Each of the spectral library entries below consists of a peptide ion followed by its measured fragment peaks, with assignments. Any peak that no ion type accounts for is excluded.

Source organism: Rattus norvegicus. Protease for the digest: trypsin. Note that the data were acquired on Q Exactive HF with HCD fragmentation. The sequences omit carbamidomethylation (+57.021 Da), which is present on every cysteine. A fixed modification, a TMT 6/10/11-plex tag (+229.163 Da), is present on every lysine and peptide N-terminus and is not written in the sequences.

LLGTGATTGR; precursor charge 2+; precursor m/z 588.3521
(843.5091,10) <b7>; (833.4503,41) <y9>; (742.4692,15) <b6>; (720.3636,26) <y8>
(671.4315,11) <b5>; (663.3468,7) <y7>; (614.4052,7) <b4>; (579.3462,15) <parent-H2O++>
(562.2943,7) <y6>; (513.3577,7) <b3>; (456.3401,18) <b2>; (343.2552,42) <b1>
(316.1634,8) <y3-NH3>; (315.2605,20) <a1>; (230.1705,100) <whole tag>; (215.1138,8) <y2-NH3>
(175.1194,43) <y1>; (158.0927,12) <y1-NH3>; (112.0872,10) <imm. R-NH3>
Chance of being right: 99%

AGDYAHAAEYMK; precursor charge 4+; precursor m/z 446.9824
(707.3572,11) <b5>; (558.2702,11) <b9++>; (507.3165,16) <y2>; (493.7508,11) <b8++>
(458.2329,9) <b7++>; (422.7105,15) <b6++>; (376.2765,81) <y1>; (230.1707,44) <whole tag>
(136.0760,100) <imm. Y>; (110.0719,82) <imm. H>; (104.0535,32) <imm. M>; (102.0556,5) <imm. E>
Chance of being right: 98%

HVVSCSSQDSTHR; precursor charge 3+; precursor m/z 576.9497
(830.3804,40) <y7>; (615.2819,58) <y5>; (565.3719,55) <b3>; (500.2639,43) <y4>
(466.2988,100) <b2>; (367.2266,53) <b1>; (175.1204,46) <y1>
Chance of being right: 99%

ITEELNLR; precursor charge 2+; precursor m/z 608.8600
(1042.5846,17) <b7>; (929.5182,38) <b6>; (874.4582,35) <y7>; (815.4765,21) <b5>
(773.4236,10) <y6>; (702.3869,44) <b4>; (644.3737,14) <y5>; (515.3309,23) <y4>
(444.3055,10) <b2>; (385.2192,10) <y3-NH3>; (343.2553,26) <b1>; (315.2612,24) <a1>
(288.2029,15) <y2>; (230.1707,100) <whole tag>; (175.1191,74) <y1>; (158.0926,16) <y1-NH3>
(102.0556,33) <imm. E>
Chance of being right: 99%